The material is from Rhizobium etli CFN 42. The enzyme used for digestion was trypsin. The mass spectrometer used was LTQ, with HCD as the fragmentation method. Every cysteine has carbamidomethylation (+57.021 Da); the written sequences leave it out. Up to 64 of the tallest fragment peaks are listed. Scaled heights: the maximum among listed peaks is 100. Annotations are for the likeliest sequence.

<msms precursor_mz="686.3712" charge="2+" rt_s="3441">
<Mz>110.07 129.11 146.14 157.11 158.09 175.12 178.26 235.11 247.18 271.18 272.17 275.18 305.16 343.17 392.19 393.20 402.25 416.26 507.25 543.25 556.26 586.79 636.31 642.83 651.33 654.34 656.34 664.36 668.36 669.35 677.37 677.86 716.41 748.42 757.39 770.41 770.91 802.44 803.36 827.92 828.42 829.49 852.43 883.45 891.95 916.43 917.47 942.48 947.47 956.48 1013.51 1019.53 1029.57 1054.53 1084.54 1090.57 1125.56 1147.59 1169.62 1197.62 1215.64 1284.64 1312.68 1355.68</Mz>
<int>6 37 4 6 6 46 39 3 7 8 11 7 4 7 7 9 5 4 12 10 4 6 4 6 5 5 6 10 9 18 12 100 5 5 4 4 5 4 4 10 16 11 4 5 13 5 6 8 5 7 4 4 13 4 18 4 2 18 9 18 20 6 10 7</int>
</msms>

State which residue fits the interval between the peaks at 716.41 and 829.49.
A gap of 113.08 fits leucine or isoleucine (L/I), residue mass 113.08.

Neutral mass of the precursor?
1370.728 Da, which is the difference m/z − 1.00728 multiplied by 2.

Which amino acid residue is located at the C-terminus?
Arginine (R).

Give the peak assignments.
m/z 175.12: y1
m/z 416.26: y4
m/z 716.41: y7
m/z 829.49: y8
m/z 1029.57: y10
m/z 1215.64: y12
m/z 343.17: b3
m/z 543.25: b5
m/z 656.34: b6
m/z 757.39: b7
m/z 828.42: b8
m/z 956.48: b9
m/z 1013.51: b10
m/z 507.25: b10 2+
m/z 1084.54: b11
m/z 1197.62: b12
m/z 157.11: y1-H2O
m/z 158.09: y1-NH3
m/z 271.18: y2-NH3
m/z 1169.62: a12
m/z 677.37: precursor-H2O 2+
m/z 677.86: precursor-NH3 2+

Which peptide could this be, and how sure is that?
  RGEAELTAQGALR: 99%

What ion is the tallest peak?
At m/z 677.86: precursor-NH3 2+, corresponding to the whole peptide after loss of ammonia.

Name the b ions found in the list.
b3, b5, b6, b7, b8, b9, b10, b11 and b12.

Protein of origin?
Phosphoenolpyruvate carboxykinase (ATP) (pckA, Q2KE66), residues 40 to 52.

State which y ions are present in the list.
y1, y4, y7, y8, y10 and y12.